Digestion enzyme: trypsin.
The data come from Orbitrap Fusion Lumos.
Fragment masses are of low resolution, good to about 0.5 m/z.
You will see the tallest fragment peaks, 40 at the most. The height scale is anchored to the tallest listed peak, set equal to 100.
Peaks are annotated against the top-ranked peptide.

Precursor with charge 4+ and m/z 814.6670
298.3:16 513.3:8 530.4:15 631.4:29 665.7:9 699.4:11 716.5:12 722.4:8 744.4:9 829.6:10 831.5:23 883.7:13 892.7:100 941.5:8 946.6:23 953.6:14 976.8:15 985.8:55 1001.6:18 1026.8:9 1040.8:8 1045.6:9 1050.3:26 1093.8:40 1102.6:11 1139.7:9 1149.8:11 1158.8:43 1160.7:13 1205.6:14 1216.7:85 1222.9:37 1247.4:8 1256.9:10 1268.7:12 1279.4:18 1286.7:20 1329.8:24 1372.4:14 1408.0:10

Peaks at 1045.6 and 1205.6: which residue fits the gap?
Subtraction gives 160.0, which matches the residue mass of cysteine (C) with carbamidomethylation (160.0).

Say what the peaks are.
530.4 is y4 | 631.4 is y5 | 744.4 is y6 | 831.5 is y7 | 946.6 is y8 | 1045.6 is y9 | 1205.6 is y10 | 892.7 is y15++ | 985.8 is y16++ | 1050.3 is y17++ | 1093.8 is y18++ | 1222.9 is y20++ | 1279.4 is y21++ | 1372.4 is y23++ | 1408.0 is y24++ | 699.4 is b7 | 941.5 is b9 | 1286.7 is b12 | 1256.9 is b22++ | 883.7 is y15-H2O++ | 1139.7 is b11-H2O | 1268.7 is b12-H2O

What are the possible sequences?
1) AKELAGELEESEWPIRIVC(+57.02)VDSLTAHFR	99%

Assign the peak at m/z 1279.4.
The peak at m/z 1279.4 comes from y21++, that is, the last 21 residues (LEESEWPIRIVCVDSLTAHFR), charge 2+.

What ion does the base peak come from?
Assignment for m/z 892.7: y15++, i.e. the last 15 residues (PIRIVCVDSLTAHFR), charge 2+.

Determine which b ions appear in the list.
b7, b9, b12 and b22.